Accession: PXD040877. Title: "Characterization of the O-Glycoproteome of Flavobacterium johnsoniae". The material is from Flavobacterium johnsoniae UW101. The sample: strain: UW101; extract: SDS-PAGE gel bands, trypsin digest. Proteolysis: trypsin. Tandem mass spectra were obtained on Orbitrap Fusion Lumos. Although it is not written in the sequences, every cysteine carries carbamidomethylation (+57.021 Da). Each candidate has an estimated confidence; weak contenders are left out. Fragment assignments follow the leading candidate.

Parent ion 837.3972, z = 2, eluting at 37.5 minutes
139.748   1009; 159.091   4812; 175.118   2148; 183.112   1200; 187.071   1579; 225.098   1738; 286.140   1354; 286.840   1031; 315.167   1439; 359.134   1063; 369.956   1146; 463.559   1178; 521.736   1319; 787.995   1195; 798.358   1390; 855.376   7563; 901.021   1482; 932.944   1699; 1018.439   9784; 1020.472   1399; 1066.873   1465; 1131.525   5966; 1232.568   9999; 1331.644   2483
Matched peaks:
175.118 → y1
798.358 → y7
855.376 → y8
1018.439 → y9
1131.525 → y10
1232.568 → y11
1331.644 → y12
187.071 → internal GE
286.140 → internal VGE
Rank 1: GVGEVTLYGGSNYAMR - 90%
Chemical formula: C72H112N20O24S; Theoretical neutral mass: 1672.7879 Da; Error: -4.8 ppm; Cleavages seen: 7 of 15; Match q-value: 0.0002; Species: Flavobacterium johnsoniae; Precursor neutral mass: 1672.780 Da; Order taken from the database: G1-E4, G10-M15